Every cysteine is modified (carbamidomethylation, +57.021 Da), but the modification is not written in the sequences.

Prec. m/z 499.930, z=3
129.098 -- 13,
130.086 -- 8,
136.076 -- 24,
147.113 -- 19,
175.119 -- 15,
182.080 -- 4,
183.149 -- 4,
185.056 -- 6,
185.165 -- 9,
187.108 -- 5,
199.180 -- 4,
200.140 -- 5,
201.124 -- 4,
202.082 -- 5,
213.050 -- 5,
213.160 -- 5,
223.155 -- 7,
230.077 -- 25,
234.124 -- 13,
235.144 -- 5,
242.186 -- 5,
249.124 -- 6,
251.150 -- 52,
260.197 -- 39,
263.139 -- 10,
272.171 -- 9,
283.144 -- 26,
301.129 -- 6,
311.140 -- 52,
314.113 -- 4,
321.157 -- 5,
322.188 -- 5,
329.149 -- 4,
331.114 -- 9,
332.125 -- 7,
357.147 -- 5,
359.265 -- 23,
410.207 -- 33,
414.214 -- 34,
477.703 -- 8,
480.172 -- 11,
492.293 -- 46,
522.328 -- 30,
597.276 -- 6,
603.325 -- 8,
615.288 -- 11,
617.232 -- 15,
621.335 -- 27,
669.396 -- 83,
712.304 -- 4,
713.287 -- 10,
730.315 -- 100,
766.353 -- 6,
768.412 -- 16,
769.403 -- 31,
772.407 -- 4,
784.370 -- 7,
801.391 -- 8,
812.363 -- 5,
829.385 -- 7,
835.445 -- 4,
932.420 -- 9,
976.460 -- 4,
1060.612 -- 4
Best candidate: LHYSNDVFYVLK 99%
Modified residues: none; Formula: C72H104N16O19; Theoretical neutral mass: 1496.7664 Da; Bonds covered: 9 of 11; Residues the ladder does not order: L1-H2, S4-N5
Explained peaks: 130.086 y1-NH3 | 136.076 Y immonium | 147.113 y1 | 185.165 int(VL-CO) | 202.082 int(SN) | 213.160 int(VL) | 223.155 a2 | 230.077 int(ND) | 235.144 int(YV-CO) | 242.186 y2-H2O | 251.150 b2 | 260.197 y2 | 263.139 int(YV) | 283.144 int(FY-CO) | 301.129 int(HY) | 311.140 int(FY) | 357.147 b6-NH3 2+ | 359.265 y3 | 410.207 int(VFY) | 414.214 b3 | 480.172 int(YSND) | 522.328 y4 | 597.276 b5-H2O | 615.288 b5 | 669.396 y5 | 712.304 b6-H2O | 713.287 b6-NH3 | 730.315 b6 | 801.391 a7 | 812.363 b7-NH3 | 829.385 b7 | 976.460 b8

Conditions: Proteolytic enzyme: trypsin. Instrument of acquisition: Orbitrap Fusion Lumos.